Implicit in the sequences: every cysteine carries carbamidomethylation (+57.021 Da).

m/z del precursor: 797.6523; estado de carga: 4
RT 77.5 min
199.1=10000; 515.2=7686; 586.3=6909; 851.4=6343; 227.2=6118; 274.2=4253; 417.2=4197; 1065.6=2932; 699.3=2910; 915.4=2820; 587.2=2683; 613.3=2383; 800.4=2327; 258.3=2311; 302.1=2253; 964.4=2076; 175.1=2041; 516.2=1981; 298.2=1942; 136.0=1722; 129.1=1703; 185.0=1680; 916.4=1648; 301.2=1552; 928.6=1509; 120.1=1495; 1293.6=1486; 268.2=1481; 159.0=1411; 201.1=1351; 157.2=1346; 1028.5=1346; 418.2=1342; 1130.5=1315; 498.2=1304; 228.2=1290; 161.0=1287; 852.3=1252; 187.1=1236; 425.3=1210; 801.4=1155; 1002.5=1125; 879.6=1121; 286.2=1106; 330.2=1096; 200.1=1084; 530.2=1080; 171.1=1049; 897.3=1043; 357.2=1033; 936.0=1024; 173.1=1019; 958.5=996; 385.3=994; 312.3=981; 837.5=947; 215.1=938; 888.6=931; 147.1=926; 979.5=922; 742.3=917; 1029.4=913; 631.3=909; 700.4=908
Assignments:
m/z 175.1: y(1)
m/z 418.2: y(3)
m/z 515.2: y(4)
m/z 258.3: y(4)^2
m/z 586.3: y(5)
m/z 699.3: y(6)
m/z 800.4: y(7)
m/z 915.4: y(8)
m/z 1028.5: y(9)
m/z 928.6: y(16)^2
m/z 964.4: y(25)^3
m/z 227.2: b(2)
m/z 298.2: b(3)
m/z 385.3: b(4)
m/z 498.2: y(4)-NH3
m/z 199.1: a(2)
m/z 357.2: a(4)
m/z 120.1: Imm-F
m/z 159.0: Imm-W
m/z 516.2: y(4)+i
m/z 587.2: y(5)+i
m/z 700.4: y(6)+i
m/z 801.4: y(7)+i
m/z 916.4: y(8)+i
m/z 1029.4: y(9)+i
Best hit: LLASPSTCVQFKPHCANFTLDTIAPGWR (prob. 99%)
Mods: only the fixed ones; Molecular formula: C143H219N39O40S2; Theoretical neutral mass: 3186.5743 Da; Precursor error: +1.8 ppm; Explained intensity: 52%; Bonds covered: 12 of 27; Neutral mass: 3186.580 Da

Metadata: The sample is from Salmonella phage SPN3US. Protease: trypsin. The instrument in this experiment was Orbitrap Fusion Lumos. Fragment m/z values are accurate only to about 0.5.